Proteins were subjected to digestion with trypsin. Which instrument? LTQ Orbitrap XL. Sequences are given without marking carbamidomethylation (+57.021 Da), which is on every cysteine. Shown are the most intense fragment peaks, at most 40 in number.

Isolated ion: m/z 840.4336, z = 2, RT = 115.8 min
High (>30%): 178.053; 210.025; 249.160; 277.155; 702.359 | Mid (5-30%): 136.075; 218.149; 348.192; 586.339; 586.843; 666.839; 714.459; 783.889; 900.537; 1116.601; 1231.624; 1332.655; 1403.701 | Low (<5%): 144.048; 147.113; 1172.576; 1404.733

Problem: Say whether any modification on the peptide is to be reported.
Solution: None.

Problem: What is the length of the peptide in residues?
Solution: Length: 15 residues.

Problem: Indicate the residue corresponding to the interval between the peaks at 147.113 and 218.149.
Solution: gap=71.036; residue=alanine (A); residue mass=71.037

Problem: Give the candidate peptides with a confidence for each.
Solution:
#1 LYATDSEADLRNIAK | very high, 99%

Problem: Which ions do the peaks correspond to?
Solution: 136.08 imm(Y), 147.11 y1, 218.15 y2, 249.16 a2, 277.16 b2, 348.19 b3, 666.84 y12²⁺, 702.36 y13²⁺, 714.46 y6, 783.89 y14²⁺, 900.54 y8, 1116.60 y10, 1231.62 y11, 1332.66 y12, 1403.70 y13

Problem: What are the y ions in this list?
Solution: y1, y2, y6, y8, y10, y11, y12, y13 and y14.